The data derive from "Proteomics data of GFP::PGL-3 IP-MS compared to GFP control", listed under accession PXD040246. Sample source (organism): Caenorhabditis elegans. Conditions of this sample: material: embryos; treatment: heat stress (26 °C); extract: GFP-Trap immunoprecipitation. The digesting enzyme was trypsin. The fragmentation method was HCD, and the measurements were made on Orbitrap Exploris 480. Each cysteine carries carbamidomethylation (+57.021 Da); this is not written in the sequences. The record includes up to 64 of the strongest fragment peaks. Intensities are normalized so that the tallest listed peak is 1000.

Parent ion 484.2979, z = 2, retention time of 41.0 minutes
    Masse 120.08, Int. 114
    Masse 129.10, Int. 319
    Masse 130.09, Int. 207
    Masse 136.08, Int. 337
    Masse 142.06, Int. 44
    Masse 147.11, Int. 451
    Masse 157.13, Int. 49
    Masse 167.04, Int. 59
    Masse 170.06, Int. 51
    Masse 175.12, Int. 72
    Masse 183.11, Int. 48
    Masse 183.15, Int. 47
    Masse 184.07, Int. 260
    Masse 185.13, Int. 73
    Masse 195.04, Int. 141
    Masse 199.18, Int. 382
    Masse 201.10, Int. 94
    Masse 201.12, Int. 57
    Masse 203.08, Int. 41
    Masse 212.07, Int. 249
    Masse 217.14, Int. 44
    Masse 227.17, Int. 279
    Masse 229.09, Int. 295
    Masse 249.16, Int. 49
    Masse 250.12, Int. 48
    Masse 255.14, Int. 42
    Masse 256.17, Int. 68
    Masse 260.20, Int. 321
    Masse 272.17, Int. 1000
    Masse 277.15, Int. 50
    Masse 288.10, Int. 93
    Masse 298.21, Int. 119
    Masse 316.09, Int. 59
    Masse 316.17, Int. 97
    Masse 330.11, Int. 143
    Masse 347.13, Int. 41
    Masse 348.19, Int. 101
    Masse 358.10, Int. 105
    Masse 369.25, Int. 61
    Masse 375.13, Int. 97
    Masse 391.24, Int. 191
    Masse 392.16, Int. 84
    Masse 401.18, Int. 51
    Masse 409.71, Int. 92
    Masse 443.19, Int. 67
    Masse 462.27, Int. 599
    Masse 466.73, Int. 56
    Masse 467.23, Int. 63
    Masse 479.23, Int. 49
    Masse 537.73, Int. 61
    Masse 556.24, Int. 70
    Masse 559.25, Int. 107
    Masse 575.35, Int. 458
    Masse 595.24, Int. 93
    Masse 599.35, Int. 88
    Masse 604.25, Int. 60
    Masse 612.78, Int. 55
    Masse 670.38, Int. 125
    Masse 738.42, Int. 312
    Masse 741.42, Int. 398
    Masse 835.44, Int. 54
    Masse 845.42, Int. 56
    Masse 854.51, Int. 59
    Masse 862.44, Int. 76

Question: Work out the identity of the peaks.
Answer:
y1	175.12
y2	272.17
y5	599.35
y6	670.38
y7	741.42
y8	854.51
b2	227.17
b3	298.21
b4	369.25
y2-NH3	255.14
a2	199.18
internal LAA	256.17

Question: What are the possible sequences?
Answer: LLAALVDPR (probable)

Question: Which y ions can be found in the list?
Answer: y1, y2, y5, y6, y7 and y8.

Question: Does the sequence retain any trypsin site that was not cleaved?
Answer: No missed cleavages.

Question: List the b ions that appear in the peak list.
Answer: b2, b3 and b4.